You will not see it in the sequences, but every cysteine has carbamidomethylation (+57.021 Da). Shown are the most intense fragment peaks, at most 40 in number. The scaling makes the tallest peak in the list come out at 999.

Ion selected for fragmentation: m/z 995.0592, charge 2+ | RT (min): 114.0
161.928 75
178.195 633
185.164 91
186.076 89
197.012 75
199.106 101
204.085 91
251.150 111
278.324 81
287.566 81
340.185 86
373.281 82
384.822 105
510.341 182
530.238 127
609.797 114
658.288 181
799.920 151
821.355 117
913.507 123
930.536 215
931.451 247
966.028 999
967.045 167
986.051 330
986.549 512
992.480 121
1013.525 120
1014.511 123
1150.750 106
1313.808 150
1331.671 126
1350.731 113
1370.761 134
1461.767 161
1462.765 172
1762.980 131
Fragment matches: 373.281 y3 +LLK; 510.341 y4 +H; 1150.750 y10; 1313.808 y11 +Y; 930.536 y16++; 530.238 b5-H2O; 658.288 b6-H2O; 821.355 b7-H2O; 1461.767 b13-H2O; 1462.765 b13-NH3; 799.920 b14-H2O++; 913.507 b16-NH3++; 199.106 a2; 986.051 p-H2O++; 986.549 p-NH3++; 251.150 int LH
Sequence: EPPSHQYLSLTLLHLLK, probability 90%
Molecular formula: C93H149N23O25 | Calculated monoisotopic mass: 1988.1095 Da | Error: -2.8 ppm | From protein: Ubiquitin carboxyl-terminal hydrolase 30 (USP30, Q70CQ3) | Species: Homo sapiens | Order not shown by the fragments: P2-Q6, L8-L13, L15-K17

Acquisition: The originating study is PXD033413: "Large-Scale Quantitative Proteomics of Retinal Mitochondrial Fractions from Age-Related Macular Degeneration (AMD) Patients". Source organism: Homo sapiens. Experimental condition: material: retinal pigment epithelium, organelle-enriched fraction; clinical group: early AMD (Minnesota Grading System stage 2). The peptides result from digestion with trypsin. Instrument = Orbitrap Fusion Lumos.